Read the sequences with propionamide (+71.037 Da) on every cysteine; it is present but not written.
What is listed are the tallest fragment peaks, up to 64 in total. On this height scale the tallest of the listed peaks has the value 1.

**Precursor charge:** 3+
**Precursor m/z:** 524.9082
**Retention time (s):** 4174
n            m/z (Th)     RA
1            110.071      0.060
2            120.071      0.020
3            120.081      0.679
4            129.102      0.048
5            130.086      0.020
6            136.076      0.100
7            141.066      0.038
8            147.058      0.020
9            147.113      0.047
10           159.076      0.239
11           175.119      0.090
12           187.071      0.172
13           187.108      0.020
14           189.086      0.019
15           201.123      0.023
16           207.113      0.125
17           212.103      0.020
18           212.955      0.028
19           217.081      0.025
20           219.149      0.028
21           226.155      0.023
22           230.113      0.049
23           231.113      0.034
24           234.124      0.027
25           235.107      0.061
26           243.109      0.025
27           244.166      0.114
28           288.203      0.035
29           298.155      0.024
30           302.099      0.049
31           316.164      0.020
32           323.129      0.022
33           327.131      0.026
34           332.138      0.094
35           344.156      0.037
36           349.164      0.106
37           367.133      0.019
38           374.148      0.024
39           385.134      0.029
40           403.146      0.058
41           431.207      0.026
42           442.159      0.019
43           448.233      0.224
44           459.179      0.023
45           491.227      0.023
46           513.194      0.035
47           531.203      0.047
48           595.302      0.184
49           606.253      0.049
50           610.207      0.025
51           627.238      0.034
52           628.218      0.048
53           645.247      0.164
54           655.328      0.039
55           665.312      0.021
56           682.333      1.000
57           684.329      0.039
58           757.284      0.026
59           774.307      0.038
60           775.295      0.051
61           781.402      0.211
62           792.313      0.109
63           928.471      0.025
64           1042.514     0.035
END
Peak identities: 175.119 is y(1) | 349.164 is y(2) | 448.233 is y(3) | 595.302 is y(4) | 298.155 is y(4) 2+ | 682.333 is y(5) | 781.402 is y(6) | 928.471 is y(7) | 1042.514 is y(8) | 187.071 is b(2) | 302.099 is b(3) | 403.146 is b(4) | 531.203 is b(5) | 645.247 is b(6) | 792.313 is b(7) | 332.138 is y(2)-NH3 | 431.207 is y(3)-NH3 | 665.312 is y(5)-NH3 | 385.134 is b(4)-H2O | 513.194 is b(5)-H2O | 627.238 is b(6)-H2O | 628.218 is b(6)-NH3 | 774.307 is b(7)-H2O | 775.295 is b(7)-NH3 | 159.076 is a(2) | 187.108 is int. VS | 189.086 is int. DT-CO | 207.113 is int. SF-CO | 212.103 is int. TQ-H2O | 217.081 is int. DT | 230.113 is int. TQ | 235.107 is int. SF | 243.109 is int. QN | 344.156 is int. TQN | 491.227 is int. TQNF | 120.081 is imm. F
Candidates, best first: {"DADTQNFVSFVCR": "almost certain, 99%"}
Modified residues: only the fixed ones
Share of listed intensity explained: 81%
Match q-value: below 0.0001
Protein: Enoyl-CoA delta isomerase 1, mitochondrial (DCI, Q2NL38)
Protein positions: 272-284
Protein's organism: Bos taurus
Precursor neutral mass: 1571.703 Da
Order taken from the database: D1-A2

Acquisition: The sample is from Bos taurus. Recorded for this sample: strain: German Holstein; material: kidney cortex and medulla; medium: total mixed ration, 15% crude protein. The peptides come from proteins digested with trypsin. Mass spectrometer: Q Exactive HF.